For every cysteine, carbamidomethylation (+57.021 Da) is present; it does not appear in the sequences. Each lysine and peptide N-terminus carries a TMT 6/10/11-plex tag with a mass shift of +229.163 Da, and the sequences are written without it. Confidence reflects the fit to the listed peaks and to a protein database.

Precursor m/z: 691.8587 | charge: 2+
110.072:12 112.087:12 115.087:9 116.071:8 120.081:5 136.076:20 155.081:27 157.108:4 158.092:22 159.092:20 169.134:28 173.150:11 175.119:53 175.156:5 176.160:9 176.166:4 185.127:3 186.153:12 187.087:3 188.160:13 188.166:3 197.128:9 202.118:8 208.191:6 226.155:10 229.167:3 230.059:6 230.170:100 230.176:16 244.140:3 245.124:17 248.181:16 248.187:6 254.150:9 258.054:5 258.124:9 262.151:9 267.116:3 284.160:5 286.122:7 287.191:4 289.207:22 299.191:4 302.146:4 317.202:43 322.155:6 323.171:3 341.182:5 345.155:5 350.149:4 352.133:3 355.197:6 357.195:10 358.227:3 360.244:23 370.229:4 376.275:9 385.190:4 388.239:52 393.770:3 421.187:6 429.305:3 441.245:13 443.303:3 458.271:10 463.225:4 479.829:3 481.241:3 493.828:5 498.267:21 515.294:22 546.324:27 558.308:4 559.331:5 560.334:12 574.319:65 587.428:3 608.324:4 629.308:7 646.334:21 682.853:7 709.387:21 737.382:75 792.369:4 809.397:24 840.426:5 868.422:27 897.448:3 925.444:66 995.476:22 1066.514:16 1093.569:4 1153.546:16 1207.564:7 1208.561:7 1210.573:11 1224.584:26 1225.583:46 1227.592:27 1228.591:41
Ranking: {"SAWYMGPVSR": "firm"}
Calculated monoisotopic mass: 1381.7015 Da
Mass error: +0.9 ppm
Matched intensity: 68%
Cleavages seen: 8 of 9
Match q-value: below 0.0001
From protein: Crk-like protein (CRKL, P46109)
Position in protein: 12-21
Fragment ions:
112.087  R-NH3 immonium
136.076  Y immonium
155.081  internal GP
157.108  y1-H2O
158.092  y1-NH3
159.092  W immonium
169.134  internal PV-CO
175.119  y1
197.128  internal PV
230.170  whole tag
244.140  y2-H2O
245.124  y2-NH3
254.150  internal GPV
258.124  internal AW
262.151  y2
284.160  internal PVS
286.122  internal MGP
289.207  a1
317.202  b1
322.155  internal WY-CO
341.182  internal GPVS
350.149  internal WY
352.133  internal YMG
360.244  a2
370.229  b2-H2O
385.190  internal MGPV
388.239  b2
421.187  internal AWY
441.245  y4-NH3
458.271  y4
498.267  y5-NH3
515.294  y5
546.324  a3
574.319  b3
629.308  y6-NH3
646.334  y6
682.853  precursor-H2O 2+
709.387  a4
737.382  b4
792.369  y7-NH3
809.397  y7
840.426  a5
868.422  b5
897.448  a6
925.444  b6
995.476  y8
1066.514  y9

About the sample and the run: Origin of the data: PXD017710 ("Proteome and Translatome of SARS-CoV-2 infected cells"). Biological source: Homo sapiens. Experimental condition: run type: fraction series; material: cells; fraction: 6. Cleaved with trypsin. Fragmentation was carried out by HCD, with Q Exactive HF as the instrument.